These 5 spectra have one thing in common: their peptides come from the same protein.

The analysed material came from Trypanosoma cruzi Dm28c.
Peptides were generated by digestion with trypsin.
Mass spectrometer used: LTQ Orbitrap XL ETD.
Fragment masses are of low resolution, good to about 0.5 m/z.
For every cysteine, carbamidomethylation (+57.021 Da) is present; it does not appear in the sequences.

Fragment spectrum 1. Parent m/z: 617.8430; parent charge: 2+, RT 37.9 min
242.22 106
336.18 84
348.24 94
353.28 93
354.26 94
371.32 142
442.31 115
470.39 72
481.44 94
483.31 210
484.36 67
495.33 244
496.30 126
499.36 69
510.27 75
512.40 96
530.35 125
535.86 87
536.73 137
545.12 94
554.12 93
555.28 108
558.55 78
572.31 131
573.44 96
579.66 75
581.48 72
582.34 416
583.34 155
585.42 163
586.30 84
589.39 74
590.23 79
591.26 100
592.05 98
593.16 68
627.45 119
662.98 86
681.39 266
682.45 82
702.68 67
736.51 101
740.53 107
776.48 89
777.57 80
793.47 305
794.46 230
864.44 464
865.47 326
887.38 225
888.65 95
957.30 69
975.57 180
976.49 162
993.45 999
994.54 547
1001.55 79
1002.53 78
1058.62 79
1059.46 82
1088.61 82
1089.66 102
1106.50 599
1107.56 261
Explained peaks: b2 242.22, y3 348.24, b3-H2O 353.28, b3-NH3 354.26, b3 371.32, b4 442.31, b5-H2O 481.44, y4 495.33, b5 499.36, y10 2+ 554.12, y5-H2O 590.23, y5-NH3 591.26, b6 627.45, y6 736.51, b7 740.53, y7-NH3 776.48, y7 793.47, y8 864.44, y8 isotope 865.47, b8 887.38, y9-H2O 975.57, y9 993.45, y9 isotope 994.54, b9 1001.55, b10 1088.61, y10-NH3 1089.66, y10 1106.50, y10 isotope 1107.56
Matches:
* KLEAGQLFNSK	very strong, 99%

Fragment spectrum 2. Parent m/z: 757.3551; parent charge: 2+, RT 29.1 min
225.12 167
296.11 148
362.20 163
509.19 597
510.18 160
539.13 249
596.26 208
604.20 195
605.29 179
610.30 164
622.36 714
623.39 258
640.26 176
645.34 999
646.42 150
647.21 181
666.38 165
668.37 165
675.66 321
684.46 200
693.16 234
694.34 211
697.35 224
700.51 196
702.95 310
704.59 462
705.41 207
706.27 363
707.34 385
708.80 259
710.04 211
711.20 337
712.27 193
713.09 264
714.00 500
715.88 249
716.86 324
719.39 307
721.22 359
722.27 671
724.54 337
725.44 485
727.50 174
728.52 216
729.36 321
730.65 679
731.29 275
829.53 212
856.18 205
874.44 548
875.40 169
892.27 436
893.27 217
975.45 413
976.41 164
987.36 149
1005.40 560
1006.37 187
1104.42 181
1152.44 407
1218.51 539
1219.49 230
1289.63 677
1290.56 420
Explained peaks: b2 225.12, b3 296.11, y4 362.20, y5 509.19, y5 isotope 510.18, b5 539.13, y6 622.36, y6 isotope 623.39, b6 640.26, y12 2+ 645.34, b13 2+ 684.46, y13 2+ 714.00, y8 874.44, y8 isotope 875.40, b8 892.27, b8 isotope 893.27, y9 975.45, y9 isotope 976.41, b9-H2O 987.36, b9 1005.40, b9 isotope 1006.37, y10 1104.42, b10 1152.44, y11 1218.51, y11 isotope 1219.49, y12 1289.63, y12 isotope 1290.56
Matches:
* SHANETHDIFGTGK	very strong, 99%

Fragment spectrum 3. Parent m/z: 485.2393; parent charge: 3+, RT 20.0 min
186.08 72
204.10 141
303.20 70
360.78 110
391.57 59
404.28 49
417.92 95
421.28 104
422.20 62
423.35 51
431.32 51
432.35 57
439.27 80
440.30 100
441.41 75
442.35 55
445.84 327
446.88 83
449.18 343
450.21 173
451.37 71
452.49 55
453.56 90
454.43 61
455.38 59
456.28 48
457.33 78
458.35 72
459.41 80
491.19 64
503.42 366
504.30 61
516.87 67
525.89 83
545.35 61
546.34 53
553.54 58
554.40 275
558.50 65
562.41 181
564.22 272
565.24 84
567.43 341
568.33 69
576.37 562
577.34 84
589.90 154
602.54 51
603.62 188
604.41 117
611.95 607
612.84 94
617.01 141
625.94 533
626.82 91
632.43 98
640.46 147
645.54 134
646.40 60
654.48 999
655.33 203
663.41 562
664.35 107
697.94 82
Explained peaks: y2-H2O 186.08, y2 204.10, b5 2+ 360.78, y4 404.28, b6 2+ 417.92, a3 421.28, y8 2+ 445.84, b3 449.18, y5 491.19, y9 2+ 503.42, b8 2+ 525.89, b4 564.22, b4 isotope 565.24, b9-H2O 2+ or y10 2+ 567.43, b9 2+ 576.37, b10 2+ 625.94, b11 2+ 654.48
Matches:
* RYEDRNESTVGK	very strong, 99%

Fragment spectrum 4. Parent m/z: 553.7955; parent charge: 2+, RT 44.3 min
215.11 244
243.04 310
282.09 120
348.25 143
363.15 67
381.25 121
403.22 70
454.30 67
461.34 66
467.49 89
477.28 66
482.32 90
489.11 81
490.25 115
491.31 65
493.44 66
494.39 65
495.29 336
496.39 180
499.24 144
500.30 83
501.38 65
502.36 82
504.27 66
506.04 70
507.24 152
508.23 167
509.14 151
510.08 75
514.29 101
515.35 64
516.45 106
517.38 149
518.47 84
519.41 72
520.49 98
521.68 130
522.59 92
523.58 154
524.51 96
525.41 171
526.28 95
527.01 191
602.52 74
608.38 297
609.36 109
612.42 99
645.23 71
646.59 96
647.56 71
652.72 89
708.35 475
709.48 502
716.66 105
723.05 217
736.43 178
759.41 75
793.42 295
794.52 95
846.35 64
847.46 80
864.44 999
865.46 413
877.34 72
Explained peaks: a2 215.11, b2 243.04, y3 348.25, y4-H2O 477.28, b5-NH3 482.32, y4 495.29, b5 499.24, y5 608.38, y5 isotope 609.36, b6 612.42, y6 736.43, b7 759.41, y7 793.42, y7 isotope 794.52, y8-NH3 847.46, y8 864.44, y8 isotope 865.46
Matches:
* LEAGQLFNSK	very strong, 99%

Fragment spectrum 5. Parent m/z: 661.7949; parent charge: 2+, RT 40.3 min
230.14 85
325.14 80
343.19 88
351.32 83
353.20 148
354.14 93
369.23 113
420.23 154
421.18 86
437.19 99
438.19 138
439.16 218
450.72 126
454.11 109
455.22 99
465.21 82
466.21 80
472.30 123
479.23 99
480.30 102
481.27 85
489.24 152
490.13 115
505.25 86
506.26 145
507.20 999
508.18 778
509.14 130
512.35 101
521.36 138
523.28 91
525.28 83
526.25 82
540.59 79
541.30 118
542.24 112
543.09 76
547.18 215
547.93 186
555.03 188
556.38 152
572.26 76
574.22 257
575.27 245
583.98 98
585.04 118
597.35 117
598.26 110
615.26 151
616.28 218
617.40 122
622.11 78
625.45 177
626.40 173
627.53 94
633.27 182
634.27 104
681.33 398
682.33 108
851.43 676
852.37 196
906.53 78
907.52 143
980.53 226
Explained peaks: b2 230.14, b3-H2O 325.14, b3 343.19, b4-H2O 454.11, b4 472.30, b5-NH3 512.35, y4 521.36, y5 681.33, y5 isotope 682.33, y7 851.43, y7 isotope 852.37, y8 980.53
Matches:
* DNLEGLCCSVR	very strong, 99%

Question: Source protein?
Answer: Flagellum targeting protein kharon1 (TCDM_03483, V5B3K7).

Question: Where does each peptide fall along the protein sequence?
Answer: RYEDRNESTVGK (97-108), DNLEGLCCSVR (136-146), SHANETHDIFGTGK (276-289), KLEAGQLFNSK (370-380), LEAGQLFNSK (371-380).

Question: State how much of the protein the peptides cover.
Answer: A total of 48 of 405 residues (12%).